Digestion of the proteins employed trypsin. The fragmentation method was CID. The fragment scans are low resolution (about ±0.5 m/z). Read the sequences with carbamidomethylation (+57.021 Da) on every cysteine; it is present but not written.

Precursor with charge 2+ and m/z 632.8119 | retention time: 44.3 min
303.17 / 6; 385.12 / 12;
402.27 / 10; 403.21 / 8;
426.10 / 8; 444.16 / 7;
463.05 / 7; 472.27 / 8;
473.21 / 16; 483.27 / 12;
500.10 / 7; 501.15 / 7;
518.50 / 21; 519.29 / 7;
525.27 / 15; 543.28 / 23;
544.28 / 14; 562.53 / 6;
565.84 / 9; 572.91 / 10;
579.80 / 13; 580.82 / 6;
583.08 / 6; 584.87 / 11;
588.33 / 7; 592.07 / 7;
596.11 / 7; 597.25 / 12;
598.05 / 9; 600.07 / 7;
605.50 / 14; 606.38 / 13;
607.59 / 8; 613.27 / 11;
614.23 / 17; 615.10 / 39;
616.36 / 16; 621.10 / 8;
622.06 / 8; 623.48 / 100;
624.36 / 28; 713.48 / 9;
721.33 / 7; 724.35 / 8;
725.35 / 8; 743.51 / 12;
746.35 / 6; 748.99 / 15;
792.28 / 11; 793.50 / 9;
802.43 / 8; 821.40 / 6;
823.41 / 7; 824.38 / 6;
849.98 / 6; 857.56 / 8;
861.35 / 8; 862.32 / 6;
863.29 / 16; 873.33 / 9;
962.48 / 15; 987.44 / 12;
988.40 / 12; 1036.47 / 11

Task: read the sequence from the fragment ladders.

Precursor (2+) at m/z 632.8119: neutral mass 1263.609 Da.

From the C-terminus, the y series, with water plus one proton (19.018) as its origin:
y2 303.17: +284.15 = tentatively F + H, or H + M(+15.99), or K/Q + R, order unknown
y3 402.27: +99.10 = V
y4 473.21: +70.94 = A
y5 544.28: +71.07 = A
y7 802.43: +258.15 = a gap consistent with E + E
y8 873.33: +70.90 = A
y9 1036.47: +163.14 = Y
The gap from the last y ion to the whole peptide (MH+) is 228.15, which corresponds to tentatively D + L/I, or E + V, or M + P, or N + N, order unknown

Beginning at a proton (1.007), read the b ions from the N-terminus:
b? 463.05: +462.04 = residues not identified by this step
b? 592.07: +129.02 = E
b? 721.33: +129.26 = E
b? 792.28: +70.95 = A
b? 863.29: +71.01 = A
b? 962.48: +99.19 = V
From the end of the b ladder to the whole peptide (MH+, less water): 284.13 = tentatively F + H, or H + M(+15.99), or K/Q + R, order unknown

These singly charged ions give only part of the sequence: [228.15]YAEEAAV[284.15].

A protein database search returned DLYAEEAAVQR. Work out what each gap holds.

DL accounts for the 228.15 gap (calc. 228.111).
QR accounts for the 284.15 gap (calc. 284.160).
The peptide's calculated mass is 1263.610 Da.

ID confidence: confident
Fragment assignments:
ion	m/z
prec-H2O++	623.48
b8	863.29
y4	473.21
b9	962.48
y5	544.28
y3-NH3	385.12
b7	792.28
y9	1036.47
y3	402.27
y8	873.33
y7	802.43
b6	721.33
b5	592.07
b4	463.05
y2	303.17